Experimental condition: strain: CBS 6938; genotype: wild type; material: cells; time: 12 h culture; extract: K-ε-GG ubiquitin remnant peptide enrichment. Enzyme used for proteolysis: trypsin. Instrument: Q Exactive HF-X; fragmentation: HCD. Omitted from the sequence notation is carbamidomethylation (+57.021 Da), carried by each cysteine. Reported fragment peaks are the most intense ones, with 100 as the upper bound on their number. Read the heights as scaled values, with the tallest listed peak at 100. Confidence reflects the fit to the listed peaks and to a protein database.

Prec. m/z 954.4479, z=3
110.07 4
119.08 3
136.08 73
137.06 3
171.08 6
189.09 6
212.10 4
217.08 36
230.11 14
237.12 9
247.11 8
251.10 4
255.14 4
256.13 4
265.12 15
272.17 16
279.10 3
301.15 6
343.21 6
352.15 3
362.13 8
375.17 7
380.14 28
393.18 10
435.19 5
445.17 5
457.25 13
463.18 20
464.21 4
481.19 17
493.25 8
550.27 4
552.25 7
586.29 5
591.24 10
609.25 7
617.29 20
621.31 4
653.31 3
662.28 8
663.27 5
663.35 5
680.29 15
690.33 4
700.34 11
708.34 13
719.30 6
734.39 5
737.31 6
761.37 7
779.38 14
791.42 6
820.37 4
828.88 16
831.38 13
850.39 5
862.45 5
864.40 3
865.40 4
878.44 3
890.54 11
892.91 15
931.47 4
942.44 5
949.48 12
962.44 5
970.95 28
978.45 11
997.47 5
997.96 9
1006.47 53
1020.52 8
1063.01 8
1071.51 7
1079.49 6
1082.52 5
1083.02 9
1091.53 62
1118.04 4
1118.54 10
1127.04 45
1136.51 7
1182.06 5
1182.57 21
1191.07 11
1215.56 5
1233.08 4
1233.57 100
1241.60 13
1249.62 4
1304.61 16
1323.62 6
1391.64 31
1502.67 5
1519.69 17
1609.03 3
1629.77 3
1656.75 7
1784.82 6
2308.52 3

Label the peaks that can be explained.
- 272.17: y2
- 343.21: y3
- 457.25: y4
- 586.29: y5
- 700.34: y6
- 831.38: y7
- 1079.49: y9
- 1136.51: y10
- 1233.57: y11
- 617.29: y11++
- 1304.61: y12
- 1391.64: y13
- 1519.69: y14
- 1656.75: y15
- 828.88: y15++
- 864.40: y16++
- 1784.82: y17
- 892.91: y17++
- 970.95: y19++
- 1006.47: y20++
- 1063.01: y21++
- 1091.53: y22++
- 1127.04: y23++
- 1191.07: y24++
- 1241.60: y25++
- 217.08: b2
- 380.14: b3
- 481.19: b4
- 609.25: b5
- 680.29: b6
- 737.31: b7
- 850.39: b8
- 978.45: b10
- 942.44: b20++
- 255.14: y2-NH3
- 1215.56: y11-H2O
- 1502.67: y14-NH3
- 820.37: y15-NH3++
- 962.44: y19-NH3++
- 997.47: y20-H2O++
- 997.96: y20-NH3++
- 1082.52: y22-H2O++
- 1083.02: y22-NH3++
- 1118.04: y23-H2O++
- 1118.54: y23-NH3++
- 1182.06: y24-H2O++
- 1182.57: y24-NH3++
- 1233.08: y25-NH3++
- 362.13: b3-H2O
- 463.18: b4-H2O
- 591.24: b5-H2O
- 662.28: b6-H2O
- 719.30: b7-H2O
- 189.09: a2
- 352.15: a3
- 212.10: internal TQ-H2O
- 230.11: internal TQ
- 237.12: internal YT-CO
- 247.11: internal YT-H2O
- 251.10: internal DY-CO
- 256.13: internal SAP
- 265.12: internal YT
- 279.10: internal DY
- 301.15: internal TQA
- 375.17: internal YTQ-H2O
- 393.18: internal YTQ
- 464.21: internal YTQA
- 110.07: imm. H
- 136.08: imm. Y

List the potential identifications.
1) TDYTQAGIAGVGAHQSAPGTFMNENAPR 99%

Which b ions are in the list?
b2, b3, b4, b5, b6, b7, b8, b10 and b20.

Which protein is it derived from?
Uncharacterized protein (A0A0F7SGZ2), residues 457 to 484.

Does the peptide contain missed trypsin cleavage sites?
Zero missed sites.